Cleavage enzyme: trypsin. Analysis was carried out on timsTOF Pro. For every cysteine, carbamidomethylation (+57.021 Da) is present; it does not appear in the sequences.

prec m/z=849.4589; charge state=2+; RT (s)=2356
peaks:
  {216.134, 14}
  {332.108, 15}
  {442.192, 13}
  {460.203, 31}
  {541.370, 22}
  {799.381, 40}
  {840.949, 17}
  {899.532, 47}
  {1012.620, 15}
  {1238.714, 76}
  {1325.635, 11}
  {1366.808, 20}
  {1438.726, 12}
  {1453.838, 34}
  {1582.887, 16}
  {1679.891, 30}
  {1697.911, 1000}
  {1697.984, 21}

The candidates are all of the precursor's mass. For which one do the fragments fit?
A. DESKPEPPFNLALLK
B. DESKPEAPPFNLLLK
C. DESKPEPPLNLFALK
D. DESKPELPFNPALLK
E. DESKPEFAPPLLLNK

DESKPELPFNPALLK, candidate D. Matched ions (b and y): 9 for A, 9 for B, 8 for C, 12 for D and 7 for E.

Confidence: 99%
Matched peaks:
ion	m/z
b3	332.108
b4-H2O	442.192
b4	460.203
y5	541.370
b7	799.381
parent-NH3^2	840.949
y8	899.532
y9	1012.620
y11	1238.714
b12	1325.635
y12	1366.808
b13	1438.726
y13	1453.838
y14	1582.887
parent	1697.911